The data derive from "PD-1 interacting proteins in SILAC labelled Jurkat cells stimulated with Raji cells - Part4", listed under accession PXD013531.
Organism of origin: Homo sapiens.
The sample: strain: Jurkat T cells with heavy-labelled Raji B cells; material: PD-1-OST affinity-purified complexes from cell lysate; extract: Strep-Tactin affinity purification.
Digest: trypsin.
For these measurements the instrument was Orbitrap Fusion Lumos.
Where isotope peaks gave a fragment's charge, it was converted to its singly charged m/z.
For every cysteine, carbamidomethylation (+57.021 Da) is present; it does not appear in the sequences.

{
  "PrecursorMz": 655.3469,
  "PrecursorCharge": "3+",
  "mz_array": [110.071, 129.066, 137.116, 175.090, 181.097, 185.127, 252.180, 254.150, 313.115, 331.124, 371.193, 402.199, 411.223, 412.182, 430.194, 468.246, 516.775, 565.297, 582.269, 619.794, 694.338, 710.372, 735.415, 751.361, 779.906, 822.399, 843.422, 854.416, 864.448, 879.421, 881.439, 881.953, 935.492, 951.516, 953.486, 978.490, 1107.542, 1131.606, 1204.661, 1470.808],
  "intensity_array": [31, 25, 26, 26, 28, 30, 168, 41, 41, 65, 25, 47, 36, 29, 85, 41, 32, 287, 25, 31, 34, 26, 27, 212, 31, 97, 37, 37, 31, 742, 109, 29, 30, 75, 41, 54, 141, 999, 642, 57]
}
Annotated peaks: 694.338 is y6+, 751.361 is y7+ +G, 822.399 is y8+ +A, 935.492 is y9+ +I, 468.246 is y9++
ID: EITEKVITDIAGVIPAEK, carrying a calcium ion in place of two protons (+37.947 Da) at an undetermined site, weak, 40%
Observed mass: 1963.019 Da